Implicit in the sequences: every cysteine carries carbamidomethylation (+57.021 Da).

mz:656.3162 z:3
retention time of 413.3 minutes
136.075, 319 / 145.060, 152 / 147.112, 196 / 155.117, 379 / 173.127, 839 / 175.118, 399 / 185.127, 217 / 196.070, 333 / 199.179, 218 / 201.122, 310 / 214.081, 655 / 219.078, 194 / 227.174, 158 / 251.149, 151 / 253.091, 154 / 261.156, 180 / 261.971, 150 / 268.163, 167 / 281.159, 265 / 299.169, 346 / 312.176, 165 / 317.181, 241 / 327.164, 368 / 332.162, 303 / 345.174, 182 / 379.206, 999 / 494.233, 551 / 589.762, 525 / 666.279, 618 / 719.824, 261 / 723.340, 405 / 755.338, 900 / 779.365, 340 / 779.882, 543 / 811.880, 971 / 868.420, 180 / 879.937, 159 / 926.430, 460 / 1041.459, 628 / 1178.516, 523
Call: GSSIIAM(ox)LHDFLGDDGFR (prob. 0.99)
Calculated mass: 1965.9255 Da; Precursor error: +0.7 ppm; Backbone bonds with an ion: 13 of 17; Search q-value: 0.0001; Source protein: Aminopeptidase (TRIADDRAFT_22803, B3RRX5); Protein positions: 404-421; Residues whose order the peaks leave open: G1-S2, M7-L8, G13-D14, G16-F17
Matched peaks:
175.118  y1
379.206  y3
494.233  y4
666.279  y6
779.365  y7
926.430  y8
1041.459  y9
1178.516  y10
589.762  y10^2
719.824  y12^2
755.338  y13^2
811.880  y14^2
868.420  y15^2
145.060  b2
345.174  b4
723.340  y13-64^2
779.882  y14-64^2
214.081  b3-18
327.164  b4-18
317.181  a4
173.127  int SI-28
185.127  int IA
199.179  int II-28
201.122  int SI
219.078  int AM(ox)
227.174  int II
251.149  int LH
253.091  int HD
261.156  int FL
332.162  int IAM(ox)

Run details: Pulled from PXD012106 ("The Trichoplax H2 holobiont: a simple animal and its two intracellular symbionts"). The sample was sourced from Trichoplax sp. H2. The sample: material: whole animals. The protease here was trypsin. Mass spectrometer: Q Exactive. Fragmentation method: HCD.